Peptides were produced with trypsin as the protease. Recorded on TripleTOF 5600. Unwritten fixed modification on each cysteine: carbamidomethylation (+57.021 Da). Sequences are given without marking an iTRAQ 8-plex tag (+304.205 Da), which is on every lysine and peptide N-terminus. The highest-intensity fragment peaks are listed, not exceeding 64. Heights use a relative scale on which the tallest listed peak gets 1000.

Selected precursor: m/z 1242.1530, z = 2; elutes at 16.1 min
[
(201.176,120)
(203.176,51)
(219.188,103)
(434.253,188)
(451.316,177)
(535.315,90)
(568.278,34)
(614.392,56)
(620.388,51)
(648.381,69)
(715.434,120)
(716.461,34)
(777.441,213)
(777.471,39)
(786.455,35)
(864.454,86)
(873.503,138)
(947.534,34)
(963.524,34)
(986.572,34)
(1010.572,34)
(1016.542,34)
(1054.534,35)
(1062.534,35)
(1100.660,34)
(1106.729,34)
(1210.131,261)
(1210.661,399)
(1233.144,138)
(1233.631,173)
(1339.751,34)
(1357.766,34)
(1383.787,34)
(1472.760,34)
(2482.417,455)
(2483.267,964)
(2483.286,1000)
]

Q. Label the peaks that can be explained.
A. 451.316 y1 +K, 614.392 y2 +Y, 715.434 y3 +T, 786.455 y4 +A, 873.503 y5 +S, 986.572 y6 +L, 1472.760 y10, 434.253 b1 +E, 648.381 b3 +TI, 777.441 b4 +E, 864.454 b5 +S, 1210.661 y8-H2O, 620.388 a3, 1233.144 p-H2O²⁺, 1233.631 p-NH3²⁺

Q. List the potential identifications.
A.
#1 ETIESM(+15.99)DEQNLSATYK [very strong, 99%]

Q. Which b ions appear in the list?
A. b1, b3, b4 and b5.

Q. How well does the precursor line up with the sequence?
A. Compared with the calculated m/z (1242.1252), the error amounts to +22.4 ppm.